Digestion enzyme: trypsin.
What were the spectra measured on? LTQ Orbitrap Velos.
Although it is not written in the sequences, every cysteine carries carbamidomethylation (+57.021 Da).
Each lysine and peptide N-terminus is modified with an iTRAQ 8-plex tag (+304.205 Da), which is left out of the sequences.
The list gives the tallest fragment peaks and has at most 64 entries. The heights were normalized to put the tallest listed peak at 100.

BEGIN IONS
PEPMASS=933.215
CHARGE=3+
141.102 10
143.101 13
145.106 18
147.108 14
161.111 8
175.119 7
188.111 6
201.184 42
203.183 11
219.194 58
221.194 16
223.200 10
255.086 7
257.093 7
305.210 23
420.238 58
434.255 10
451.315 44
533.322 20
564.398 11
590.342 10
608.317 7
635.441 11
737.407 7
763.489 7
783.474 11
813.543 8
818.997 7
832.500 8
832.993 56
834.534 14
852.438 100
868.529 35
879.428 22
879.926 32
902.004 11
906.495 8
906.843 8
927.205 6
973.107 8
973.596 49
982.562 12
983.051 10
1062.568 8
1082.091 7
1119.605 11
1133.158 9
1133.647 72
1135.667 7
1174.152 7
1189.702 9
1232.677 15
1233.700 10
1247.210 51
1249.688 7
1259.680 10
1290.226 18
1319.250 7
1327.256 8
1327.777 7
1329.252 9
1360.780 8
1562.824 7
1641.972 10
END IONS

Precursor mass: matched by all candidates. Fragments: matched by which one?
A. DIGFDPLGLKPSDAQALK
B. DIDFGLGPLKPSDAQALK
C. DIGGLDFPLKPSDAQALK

DIGFDPLGLKPSDAQALK, candidate A.

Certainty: confident, 99%
Peaks accounted for: 852.438 (b5), 1133.647 (y8), 420.238 (b1), 832.993 (b10^2), 973.596 (y13^2), 451.315 (y1), 868.529 (y11^2), 305.210 (intact tag), 533.322 (b2), 1232.677 (b9), 834.534 (y5), 982.562 (b13^2), 564.398 (y2), 783.474 (y9^2), 1119.605 (b8), 635.441 (y3), 590.342 (b3), 1189.702 (y17^2), 1133.158 (y16^2), 1062.568 (b7), 813.543 (int. PLGLK), 763.489 (y4), 737.407 (b4), 1174.152 (b17^2), 1082.091 (b15^2), 927.205 (p-18^3)